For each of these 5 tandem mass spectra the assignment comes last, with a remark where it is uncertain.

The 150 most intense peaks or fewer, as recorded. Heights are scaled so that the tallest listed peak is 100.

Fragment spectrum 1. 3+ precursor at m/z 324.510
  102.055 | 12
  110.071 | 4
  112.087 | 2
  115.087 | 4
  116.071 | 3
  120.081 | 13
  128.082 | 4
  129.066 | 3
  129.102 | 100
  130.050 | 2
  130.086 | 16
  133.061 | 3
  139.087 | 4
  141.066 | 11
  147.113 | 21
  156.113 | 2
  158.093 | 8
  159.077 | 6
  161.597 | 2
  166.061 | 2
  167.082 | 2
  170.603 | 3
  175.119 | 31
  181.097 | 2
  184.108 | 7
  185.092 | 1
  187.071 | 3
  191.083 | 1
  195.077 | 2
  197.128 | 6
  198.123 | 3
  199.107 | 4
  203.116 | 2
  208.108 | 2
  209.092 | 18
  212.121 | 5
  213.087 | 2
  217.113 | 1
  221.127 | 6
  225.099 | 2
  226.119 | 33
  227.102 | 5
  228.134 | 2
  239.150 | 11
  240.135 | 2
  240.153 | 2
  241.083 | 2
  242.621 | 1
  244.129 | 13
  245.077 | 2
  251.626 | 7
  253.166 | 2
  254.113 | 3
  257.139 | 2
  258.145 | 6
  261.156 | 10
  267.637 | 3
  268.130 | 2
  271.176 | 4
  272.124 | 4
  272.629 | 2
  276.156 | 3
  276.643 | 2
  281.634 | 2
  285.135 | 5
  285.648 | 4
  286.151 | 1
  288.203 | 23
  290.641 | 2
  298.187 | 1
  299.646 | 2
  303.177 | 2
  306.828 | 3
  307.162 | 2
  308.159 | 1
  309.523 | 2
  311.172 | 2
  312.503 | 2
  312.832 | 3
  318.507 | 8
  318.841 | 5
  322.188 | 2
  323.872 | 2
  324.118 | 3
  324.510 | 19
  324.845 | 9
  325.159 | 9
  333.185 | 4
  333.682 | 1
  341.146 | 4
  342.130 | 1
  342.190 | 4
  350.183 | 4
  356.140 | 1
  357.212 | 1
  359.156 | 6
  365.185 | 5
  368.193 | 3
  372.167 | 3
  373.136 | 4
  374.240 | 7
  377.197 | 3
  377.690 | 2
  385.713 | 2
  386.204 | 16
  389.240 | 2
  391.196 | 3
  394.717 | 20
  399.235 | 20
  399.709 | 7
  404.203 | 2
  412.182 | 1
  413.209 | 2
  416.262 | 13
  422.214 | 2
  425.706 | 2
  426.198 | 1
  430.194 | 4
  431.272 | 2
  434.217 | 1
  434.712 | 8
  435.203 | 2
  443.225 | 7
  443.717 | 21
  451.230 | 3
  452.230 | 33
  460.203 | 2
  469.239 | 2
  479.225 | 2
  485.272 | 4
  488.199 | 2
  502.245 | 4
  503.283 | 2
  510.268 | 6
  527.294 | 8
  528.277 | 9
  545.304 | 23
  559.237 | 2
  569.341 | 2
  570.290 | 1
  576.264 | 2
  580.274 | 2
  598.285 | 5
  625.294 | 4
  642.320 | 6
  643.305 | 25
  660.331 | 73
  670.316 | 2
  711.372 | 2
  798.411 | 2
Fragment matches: imm. E at 102.055, b(2)-H2O++ at 120.081, y(1)-H2O at 129.102, y(1)-NH3 at 130.086, y(1) at 147.113, b(4)-H2O++ at 226.119, b(2)-H2O at 239.150, b(2)-NH3 at 240.135, b(2)-H2O M+1 at 240.153, y(2)-NH3 at 244.129, y(2) at 261.156, b(5)-H2O++ at 290.641, b(5)++ at 299.646, prec-H2O+++ at 318.507, prec-H2O+++ M+1 at 318.841, prec+++ at 324.510, prec+++ M+1 at 324.845, b(3)-H2O at 350.183, y(3)-NH3 at 357.212, b(3) at 368.193, y(3) at 374.240, b(7)-H2O++ at 404.203, b(7)++ at 413.209, b(4)-H2O at 451.230, b(4) at 469.239, y(4)-H2O at 485.272, y(4) at 503.283, a(5) at 570.290, b(5)-H2O at 580.274, b(5) at 598.285, b(6) at 711.372
Leading candidate: QKE[Dehydrated]TELNK
Chance of being right: 55%
Other contenders: QKET[Dehydrated]ELNK 35%
Species: Homo sapiens

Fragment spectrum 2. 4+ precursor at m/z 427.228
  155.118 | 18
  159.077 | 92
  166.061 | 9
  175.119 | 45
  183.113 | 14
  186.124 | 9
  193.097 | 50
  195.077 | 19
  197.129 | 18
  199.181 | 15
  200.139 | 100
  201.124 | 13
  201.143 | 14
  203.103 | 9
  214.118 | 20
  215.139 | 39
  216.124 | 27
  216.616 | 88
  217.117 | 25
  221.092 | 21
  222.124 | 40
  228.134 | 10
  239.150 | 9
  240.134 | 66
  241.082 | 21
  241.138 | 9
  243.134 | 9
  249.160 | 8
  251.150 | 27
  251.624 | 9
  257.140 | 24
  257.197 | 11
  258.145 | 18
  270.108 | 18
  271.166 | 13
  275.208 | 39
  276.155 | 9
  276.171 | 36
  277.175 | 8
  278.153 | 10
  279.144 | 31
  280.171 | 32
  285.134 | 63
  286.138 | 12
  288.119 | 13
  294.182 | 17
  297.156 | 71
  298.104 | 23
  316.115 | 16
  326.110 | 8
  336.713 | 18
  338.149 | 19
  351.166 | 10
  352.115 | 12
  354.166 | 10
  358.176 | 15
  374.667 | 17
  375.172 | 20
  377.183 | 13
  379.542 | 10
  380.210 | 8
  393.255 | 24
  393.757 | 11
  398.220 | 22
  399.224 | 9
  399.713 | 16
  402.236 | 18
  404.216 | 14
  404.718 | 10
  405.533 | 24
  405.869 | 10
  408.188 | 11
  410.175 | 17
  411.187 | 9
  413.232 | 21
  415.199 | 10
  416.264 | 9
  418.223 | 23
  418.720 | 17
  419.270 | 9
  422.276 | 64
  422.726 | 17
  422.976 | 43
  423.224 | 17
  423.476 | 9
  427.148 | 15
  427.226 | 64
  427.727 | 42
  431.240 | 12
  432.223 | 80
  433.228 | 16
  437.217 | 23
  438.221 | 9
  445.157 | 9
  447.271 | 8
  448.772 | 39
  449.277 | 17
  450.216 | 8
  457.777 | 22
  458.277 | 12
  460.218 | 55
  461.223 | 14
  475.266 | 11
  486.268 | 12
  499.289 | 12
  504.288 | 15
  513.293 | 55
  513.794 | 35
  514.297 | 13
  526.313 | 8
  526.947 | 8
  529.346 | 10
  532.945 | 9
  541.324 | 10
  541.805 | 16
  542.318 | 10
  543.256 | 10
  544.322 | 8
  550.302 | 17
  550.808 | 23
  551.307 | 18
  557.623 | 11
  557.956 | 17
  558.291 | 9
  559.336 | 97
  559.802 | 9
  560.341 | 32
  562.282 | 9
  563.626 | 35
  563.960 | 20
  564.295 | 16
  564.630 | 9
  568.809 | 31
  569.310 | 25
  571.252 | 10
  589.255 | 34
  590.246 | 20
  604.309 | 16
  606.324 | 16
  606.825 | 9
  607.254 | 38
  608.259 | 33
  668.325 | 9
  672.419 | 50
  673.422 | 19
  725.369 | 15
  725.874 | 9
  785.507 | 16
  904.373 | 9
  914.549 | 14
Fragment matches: b(2)-H2O at 239.150, b(2)-NH3 at 240.134, b(2)-NH3 M+1 at 241.138, y(2)-H2O at 257.197, y(2) at 275.208, y(4)++ at 280.171, b(3)-NH3 at 297.156, y(5)++ at 336.713, y(6)++ at 393.255, y(6)++ M+1 at 393.757, internal-IHF at 398.220, internal-IHF M+1 at 399.224, internal-HFK at 413.232, y(3) at 422.276, prec-H2O++++ at 422.726, prec-NH3++++ at 422.976, prec-NH3++++ M+1 at 423.224, prec-NH3++++ M+2 at 423.476, internal-EE[Carbamidomethyl]E-H2O at 427.148, prec++++ at 427.226, internal-EE[Carbamidomethyl]E at 445.157, y(7)-H2O++ at 448.772, y(7)-H2O++ M+1 at 449.277, y(7)++ at 457.777, y(7)++ M+1 at 458.277, b(4)-NH3 at 460.218, b(4)-NH3 M+1 at 461.223, internal-IHFK at 526.313, y(4)-H2O at 541.324, y(8)-H2O++ at 541.805, y(8)++ at 550.808, y(8)++ M+1 at 551.307, y(4) at 559.336, y(4) M+1 at 560.341, y(9)-H2O++ at 606.324, y(9)-H2O++ M+1 at 606.825, y(5) at 672.419, y(5) M+1 at 673.422, y(11)++ at 725.369, y(11)++ M+1 at 725.874, y(6) at 785.507, b(7)-NH3 at 904.373, y(7) at 914.549
Leading candidate: QKGYEE[Carbamidomethyl]EIIHFKK
Chance of being right: 85%
Mods: carbamidomethylation on E6 | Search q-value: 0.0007 | Species: Homo sapiens

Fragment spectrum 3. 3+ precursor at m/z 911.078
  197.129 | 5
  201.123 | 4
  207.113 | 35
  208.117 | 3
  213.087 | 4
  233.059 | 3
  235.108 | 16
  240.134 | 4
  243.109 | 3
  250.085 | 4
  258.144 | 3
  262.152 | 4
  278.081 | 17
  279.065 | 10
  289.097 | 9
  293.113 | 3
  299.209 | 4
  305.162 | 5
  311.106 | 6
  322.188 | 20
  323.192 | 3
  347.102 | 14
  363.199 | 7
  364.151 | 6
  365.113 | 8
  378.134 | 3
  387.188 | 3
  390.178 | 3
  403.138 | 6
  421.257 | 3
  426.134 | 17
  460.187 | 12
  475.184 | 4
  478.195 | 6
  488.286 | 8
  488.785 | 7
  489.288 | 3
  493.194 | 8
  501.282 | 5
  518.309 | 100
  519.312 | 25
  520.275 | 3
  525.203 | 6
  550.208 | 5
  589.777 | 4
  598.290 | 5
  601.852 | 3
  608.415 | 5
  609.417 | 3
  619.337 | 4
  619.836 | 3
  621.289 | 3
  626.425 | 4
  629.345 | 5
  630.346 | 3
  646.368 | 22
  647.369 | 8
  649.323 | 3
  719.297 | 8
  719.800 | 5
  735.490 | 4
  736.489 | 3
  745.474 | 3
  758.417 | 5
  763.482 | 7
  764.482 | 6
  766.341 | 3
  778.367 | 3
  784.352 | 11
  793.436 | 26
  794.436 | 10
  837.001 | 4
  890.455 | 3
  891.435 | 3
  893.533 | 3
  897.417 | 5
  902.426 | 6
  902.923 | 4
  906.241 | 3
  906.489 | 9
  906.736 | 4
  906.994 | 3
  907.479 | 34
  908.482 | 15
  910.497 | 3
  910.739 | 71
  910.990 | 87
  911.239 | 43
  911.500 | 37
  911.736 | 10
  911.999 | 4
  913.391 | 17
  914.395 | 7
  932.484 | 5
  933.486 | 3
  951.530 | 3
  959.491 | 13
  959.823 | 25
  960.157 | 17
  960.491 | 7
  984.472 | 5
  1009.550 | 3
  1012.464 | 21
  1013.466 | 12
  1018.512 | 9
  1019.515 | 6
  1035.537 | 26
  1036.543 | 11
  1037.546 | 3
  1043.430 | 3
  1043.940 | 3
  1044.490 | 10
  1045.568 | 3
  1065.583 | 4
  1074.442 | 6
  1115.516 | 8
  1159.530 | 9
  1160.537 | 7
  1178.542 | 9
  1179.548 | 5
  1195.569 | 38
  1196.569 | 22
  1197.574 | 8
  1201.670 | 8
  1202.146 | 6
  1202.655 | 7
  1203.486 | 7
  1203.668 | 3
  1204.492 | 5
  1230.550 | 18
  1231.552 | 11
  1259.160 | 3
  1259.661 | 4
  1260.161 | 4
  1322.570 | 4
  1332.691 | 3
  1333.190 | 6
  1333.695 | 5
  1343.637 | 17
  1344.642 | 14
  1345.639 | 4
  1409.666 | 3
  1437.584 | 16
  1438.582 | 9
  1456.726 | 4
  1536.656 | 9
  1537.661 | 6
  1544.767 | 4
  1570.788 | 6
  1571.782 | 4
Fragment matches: internal-PV at 197.129, a(2) at 207.113, a(2) M+1 at 208.117, b(2) at 235.108, internal-EK-H2O at 240.134, internal-QN at 243.109, internal-EK at 258.144, internal-M[Dioxidation]D at 279.065, internal-C[Carbamidomethyl]Q at 289.097, internal-YE at 293.113, y(2)-NH3 at 305.162, internal-FM[Dioxidation] at 311.106, y(2) at 322.188, y(2) M+1 at 323.192, b(3) at 364.151, internal-M[Dioxidation]DV at 378.134, internal-EEK at 387.188, internal-QNF at 390.178, internal-C[Carbamidomethyl]QN at 403.138, y(3) at 421.257, internal-FM[Dioxidation]D at 426.134, b(4)-H2O at 475.184, b(4) at 493.194, y(4)-NH3 at 501.282, y(4) at 518.309, y(4) M+1 at 519.312, internal-KYEV at 520.275, internal-VFM[Dioxidation]D at 525.203, internal-C[Carbamidomethyl]QNF at 550.208, y(9)-NH3++ at 589.777, y(9)++ at 598.290, b(5) at 621.289, y(5)-NH3 at 629.345, y(5)-NH3 M+1 at 630.346, y(5) at 646.368, y(5) M+1 at 647.369, b(11)++ at 719.297, b(11)++ M+1 at 719.800, b(6)-H2O at 766.341, b(6) at 784.352, y(6) at 793.436, y(6) M+1 at 794.436, y(7)-NH3 at 890.455, y(7) at 907.479, y(7) M+1 at 908.482, b(7) at 913.391, b(7) M+1 at 914.395, a(8) at 984.472, b(8) at 1012.464, b(8) M+1 at 1013.466, y(8)-NH3 at 1018.512, y(8)-NH3 M+1 at 1019.515, y(8) at 1035.537, y(8) M+1 at 1036.543, y(8) M+2 at 1037.546, b(16)++ at 1043.430, b(16)++ M+1 at 1043.940, b(9) at 1159.530, b(9) M+1 at 1160.537, y(9)-NH3 at 1178.542, y(9)-NH3 M+1 at 1179.548, y(9) at 1195.569, y(9) M+1 at 1196.569, y(9) M+2 at 1197.574, b(10) at 1322.570, y(11) at 1409.666, b(11) at 1437.584, b(11) M+1 at 1438.582, b(12) at 1536.656, b(12) M+1 at 1537.661
Leading candidate: SFEEKYEVFM[Dioxidation]DVC[Carbamidomethyl]QNFQPVFR
Chance of being right: 90%
Mods: dioxidation on M10 and carbamidomethylation on C13 | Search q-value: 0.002 | Species: Homo sapiens

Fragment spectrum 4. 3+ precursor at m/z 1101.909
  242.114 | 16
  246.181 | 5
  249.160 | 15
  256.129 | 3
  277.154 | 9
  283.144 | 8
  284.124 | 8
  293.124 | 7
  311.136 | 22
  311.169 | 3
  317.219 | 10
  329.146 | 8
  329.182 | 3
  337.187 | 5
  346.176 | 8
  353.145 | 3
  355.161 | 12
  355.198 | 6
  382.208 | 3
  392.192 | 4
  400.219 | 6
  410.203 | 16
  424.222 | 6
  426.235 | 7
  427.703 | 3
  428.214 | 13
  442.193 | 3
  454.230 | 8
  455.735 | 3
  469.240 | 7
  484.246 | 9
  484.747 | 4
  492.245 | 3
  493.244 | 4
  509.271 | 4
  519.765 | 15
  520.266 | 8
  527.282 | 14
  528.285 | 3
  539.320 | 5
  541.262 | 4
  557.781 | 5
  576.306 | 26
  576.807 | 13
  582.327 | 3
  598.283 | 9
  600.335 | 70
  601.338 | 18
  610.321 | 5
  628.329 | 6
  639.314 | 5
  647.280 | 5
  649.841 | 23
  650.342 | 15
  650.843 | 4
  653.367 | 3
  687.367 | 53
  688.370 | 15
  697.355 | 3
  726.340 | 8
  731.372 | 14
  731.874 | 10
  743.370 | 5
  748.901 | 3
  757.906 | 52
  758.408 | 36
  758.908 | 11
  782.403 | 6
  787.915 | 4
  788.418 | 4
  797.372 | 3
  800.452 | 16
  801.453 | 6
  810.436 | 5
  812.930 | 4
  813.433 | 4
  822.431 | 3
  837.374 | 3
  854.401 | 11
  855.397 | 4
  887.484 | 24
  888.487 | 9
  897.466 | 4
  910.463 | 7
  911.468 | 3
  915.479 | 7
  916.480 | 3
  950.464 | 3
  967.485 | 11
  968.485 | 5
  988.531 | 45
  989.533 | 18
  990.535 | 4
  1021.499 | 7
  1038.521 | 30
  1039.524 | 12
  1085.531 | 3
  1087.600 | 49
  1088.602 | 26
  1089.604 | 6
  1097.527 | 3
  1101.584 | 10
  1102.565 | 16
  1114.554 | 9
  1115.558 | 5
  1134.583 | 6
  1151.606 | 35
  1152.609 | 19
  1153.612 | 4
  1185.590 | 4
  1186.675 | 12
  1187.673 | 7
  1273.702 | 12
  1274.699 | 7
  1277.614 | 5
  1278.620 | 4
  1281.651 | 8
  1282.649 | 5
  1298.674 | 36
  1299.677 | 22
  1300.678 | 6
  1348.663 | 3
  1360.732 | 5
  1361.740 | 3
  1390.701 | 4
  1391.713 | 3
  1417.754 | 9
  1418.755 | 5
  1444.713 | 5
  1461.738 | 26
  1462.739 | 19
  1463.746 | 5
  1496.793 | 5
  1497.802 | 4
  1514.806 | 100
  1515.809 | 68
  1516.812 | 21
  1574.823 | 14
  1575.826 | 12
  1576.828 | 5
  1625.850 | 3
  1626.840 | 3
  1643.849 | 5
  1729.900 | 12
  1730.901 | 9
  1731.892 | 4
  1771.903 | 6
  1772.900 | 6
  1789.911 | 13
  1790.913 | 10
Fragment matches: internal-PGS at 242.114, y(2) at 246.181, internal-YI-CO at 249.160, internal-YI at 277.154, internal-PGE at 284.124, internal-ISQ-H2O at 311.169, y(3) at 317.219, internal-PGSS at 329.146, internal-ISQ at 329.182, internal-PGEA at 355.161, internal-LSPG at 355.198, internal-LFY at 424.222, internal-ISQP at 426.235, internal-PGSSV at 428.214, internal-PGEAV at 454.230, b(8)++ at 455.735, internal-YISQ at 492.245, b(9)++ at 519.765, b(9)++ M+1 at 520.266, internal-PGSSVV at 527.282, internal-PGSSVV M+1 at 528.285, b(5) at 539.320, b(10)++ at 576.306, b(10)++ M+1 at 576.807, y(6)-H2O at 582.327, y(6) at 600.335, y(6) M+1 at 601.338, b(11)++ at 649.841, b(11)++ M+1 at 650.342, b(11)++ M+2 at 650.843, b(6) at 653.367, y(7) at 687.367, y(7) M+1 at 688.370, b(12)++ at 731.372, b(12)++ M+1 at 731.874, y(16)-H2O++ at 748.901, y(16)++ at 757.906, y(16)++ M+1 at 758.408, y(16)++ M+2 at 758.908, b(7) at 782.403, b(13)++ at 787.915, b(13)++ M+1 at 788.418, y(8) at 800.452, y(8) M+1 at 801.453, y(17)-H2O++ at 812.930, y(17)-H2O++ M+1 at 813.433, b(14)-H2O++ at 822.431, y(9) at 887.484, y(9) M+1 at 888.487, b(8) at 910.463, b(8) M+1 at 911.468, y(10) at 988.531, y(10) M+1 at 989.533, y(10) M+2 at 990.535, b(9)-NH3 at 1021.499, b(9) at 1038.521, b(9) M+1 at 1039.524, y(11) at 1087.600, y(11) M+1 at 1088.602, y(11) M+2 at 1089.604, b(10)-NH3 at 1134.583, b(10) at 1151.606, b(10) M+1 at 1152.609, b(10) M+2 at 1153.612, y(12) at 1186.675, y(12) M+1 at 1187.673, y(13) at 1273.702, y(13) M+1 at 1274.699, b(11)-NH3 at 1281.651, b(11)-NH3 M+1 at 1282.649, b(11) at 1298.674, b(11) M+1 at 1299.677, b(11) M+2 at 1300.678, y(14) at 1360.732, y(14) M+1 at 1361.740, y(15) at 1417.754, y(15) M+1 at 1418.755, b(12)-NH3 at 1444.713, b(12) at 1461.738, b(12) M+1 at 1462.739, b(12) M+2 at 1463.746, y(16)-H2O at 1496.793, y(16)-H2O M+1 at 1497.802, y(16) at 1514.806, y(16) M+1 at 1515.809, y(16) M+2 at 1516.812, b(13) at 1574.823, b(13) M+1 at 1575.826, b(13) M+2 at 1576.828, y(17)-NH3 at 1625.850, y(17)-NH3 M+1 at 1626.840, b(14)-H2O at 1643.849, y(18) at 1729.900, y(18) M+1 at 1730.901, y(18) M+2 at 1731.892, b(15)-H2O at 1771.903, b(15)-H2O M+1 at 1772.900, b(15) at 1789.911, b(15) M+1 at 1790.913
Leading candidate: [Formyl]-IAPTKNEQQLFYISQPGSSVVTSLSPGEAVK
Chance of being right: 25%
Other contenders: IAPT[Formyl]KNEQQLFYISQPGSSVVTSLSPGEAVK 10%

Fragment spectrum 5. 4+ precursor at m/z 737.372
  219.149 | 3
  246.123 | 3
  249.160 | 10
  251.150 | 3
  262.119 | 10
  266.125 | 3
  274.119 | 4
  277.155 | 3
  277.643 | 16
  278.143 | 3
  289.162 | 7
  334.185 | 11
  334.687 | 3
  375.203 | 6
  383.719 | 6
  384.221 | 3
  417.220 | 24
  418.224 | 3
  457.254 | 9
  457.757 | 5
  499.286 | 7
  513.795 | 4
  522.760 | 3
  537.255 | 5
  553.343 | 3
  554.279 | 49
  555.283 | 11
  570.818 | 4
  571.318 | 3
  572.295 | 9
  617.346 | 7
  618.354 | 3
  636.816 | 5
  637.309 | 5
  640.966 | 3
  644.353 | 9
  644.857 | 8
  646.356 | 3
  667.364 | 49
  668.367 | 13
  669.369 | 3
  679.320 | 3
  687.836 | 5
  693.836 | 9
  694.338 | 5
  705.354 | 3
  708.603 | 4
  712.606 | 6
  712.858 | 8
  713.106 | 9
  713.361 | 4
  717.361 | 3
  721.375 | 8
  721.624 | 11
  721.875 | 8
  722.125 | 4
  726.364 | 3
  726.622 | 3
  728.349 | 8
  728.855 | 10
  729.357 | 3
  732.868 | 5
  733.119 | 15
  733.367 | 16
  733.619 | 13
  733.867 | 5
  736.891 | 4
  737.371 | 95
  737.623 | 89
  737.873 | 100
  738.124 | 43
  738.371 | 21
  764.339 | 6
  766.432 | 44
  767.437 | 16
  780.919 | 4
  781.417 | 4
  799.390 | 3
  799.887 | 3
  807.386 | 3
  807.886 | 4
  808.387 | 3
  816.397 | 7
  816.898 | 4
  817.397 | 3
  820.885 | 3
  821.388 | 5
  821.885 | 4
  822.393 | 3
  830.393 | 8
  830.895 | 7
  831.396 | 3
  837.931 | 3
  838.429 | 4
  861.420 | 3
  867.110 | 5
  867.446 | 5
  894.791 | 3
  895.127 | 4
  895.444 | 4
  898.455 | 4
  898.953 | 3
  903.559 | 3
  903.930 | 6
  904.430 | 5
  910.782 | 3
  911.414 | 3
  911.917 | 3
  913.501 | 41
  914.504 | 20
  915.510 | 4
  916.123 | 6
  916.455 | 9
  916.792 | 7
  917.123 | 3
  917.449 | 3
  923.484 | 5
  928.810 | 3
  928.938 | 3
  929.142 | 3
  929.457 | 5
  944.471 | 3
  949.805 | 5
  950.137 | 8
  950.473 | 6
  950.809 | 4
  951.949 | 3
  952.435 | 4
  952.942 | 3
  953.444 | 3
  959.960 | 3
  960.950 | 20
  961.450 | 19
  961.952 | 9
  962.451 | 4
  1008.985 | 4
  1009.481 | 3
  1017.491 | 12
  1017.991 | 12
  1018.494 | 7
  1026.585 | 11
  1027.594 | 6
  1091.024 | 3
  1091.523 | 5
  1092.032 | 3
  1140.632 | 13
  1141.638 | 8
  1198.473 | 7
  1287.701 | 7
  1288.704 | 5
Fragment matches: internal-SW-CO at 246.123, internal-IH at 251.150, internal-FN at 262.119, internal-HQ at 266.125, internal-SW at 274.119, y(4)++ at 277.643, y(4)++ M+1 at 278.143, y(2) at 289.162, y(5)++ at 334.185, y(5)++ M+1 at 334.687, y(6)-NH3++ at 375.203, y(6)++ at 383.719, y(6)++ M+1 at 384.221, y(3) at 417.220, y(3) M+1 at 418.224, y(7)++ at 457.254, y(7)++ M+1 at 457.757, y(8)++ at 513.795, y(4)-NH3 at 537.255, b(5)-CH4SO at 553.343, y(4) at 554.279, y(4) M+1 at 555.283, y(9)++ at 570.818, y(9)++ M+1 at 571.318, b(9)++ at 572.295, b(5) at 617.346, b(5) M+1 at 618.354, b(10)++ at 636.816, b(15)+++ at 640.966, y(10)++ at 644.353, y(10)++ M+1 at 644.857, y(5) at 667.364, y(5) M+1 at 668.367, y(5) M+2 at 669.369, b(11)++ at 693.836, b(11)++ M+1 at 694.338, y(22)++++ at 712.606, y(22)++++ M+1 at 712.858, y(22)++++ M+2 at 713.106, y(22)++++ M+3 at 713.361, prec-CH4SO++++ at 721.375, prec-CH4SO++++ M+1 at 721.624, prec-CH4SO++++ M+2 at 721.875, prec-CH4SO++++ M+3 at 722.125, b(12)-H2O++ at 728.349, b(12)-H2O++ M+1 at 728.855, b(12)-H2O++ M+2 at 729.357, prec-H2O++++ at 732.868, prec-NH3++++ at 733.119, prec-NH3++++ M+1 at 733.367, prec-NH3++++ M+2 at 733.619, prec-NH3++++ M+3 at 733.867, prec++++ at 737.371, prec++++ M+1 at 737.623, prec++++ M+2 at 737.873, prec++++ M+3 at 738.124, y(6) at 766.432, y(6) M+1 at 767.437, b(13)-H2O++ at 821.388, b(13)-H2O++ M+1 at 821.885, b(13)-H2O++ M+2 at 822.393, b(13)++ at 830.393, b(13)++ M+1 at 830.895, b(13)++ M+2 at 831.396, y(13)++ at 837.931, y(13)++ M+1 at 838.429, y(20)+++ at 867.110, y(20)+++ M+1 at 867.446, b(14)++ at 903.930, b(14)++ M+1 at 904.430, y(7) at 913.501, y(7) M+1 at 914.504, y(7) M+2 at 915.510, y(21)+++ at 916.123, y(21)+++ M+1 at 916.455, y(21)+++ M+2 at 916.792, y(21)+++ M+3 at 917.123, y(22)+++ at 949.805, y(22)+++ M+1 at 950.137, y(22)+++ M+2 at 950.473, y(22)+++ M+3 at 950.809, b(15)-H2O++ at 951.949, b(15)-NH3++ at 952.435, b(15)-NH3++ M+1 at 952.942, b(15)-NH3++ M+2 at 953.444, y(15)++ at 959.960, b(15)++ at 960.950, b(15)++ M+1 at 961.450, b(15)++ M+2 at 961.952, b(15)++ M+3 at 962.451, b(16)-NH3++ at 1008.985, b(16)-NH3++ M+1 at 1009.481, b(16)++ at 1017.491, b(16)++ M+1 at 1017.991, b(16)++ M+2 at 1018.494, y(8) at 1026.585, y(8) M+1 at 1027.594, b(17)++ at 1091.024, b(17)++ M+1 at 1091.523, b(17)++ M+2 at 1092.032, y(9) at 1140.632, y(9) M+1 at 1141.638, y(10) at 1287.701, y(10) M+1 at 1288.704
Leading candidate: VTM[Oxidation]LRPK[Carbamidomethyl]EDENSWFNLFVIHQNR
Chance of being right: 60%
Other contenders: VTM[Oxidation]LRPKE[Carbamidomethyl]DENSWFNLFVIHQNR 10%

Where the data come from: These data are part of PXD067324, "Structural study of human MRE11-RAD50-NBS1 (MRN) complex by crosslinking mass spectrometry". Origin (species): Homo sapiens. Experimental condition: material: purified recombinant MRN complex with ATM and DNA; strain: Expi293F (expression host); treatment: BS3 crosslinking with 80 bp dsDNA, ATP and ATM; extract: in-gel trypsin digest. Proteins were proteolysed with trypsin. The instrument in this experiment was Orbitrap Exploris 480. Note that fragments of known charge are reported as if singly charged.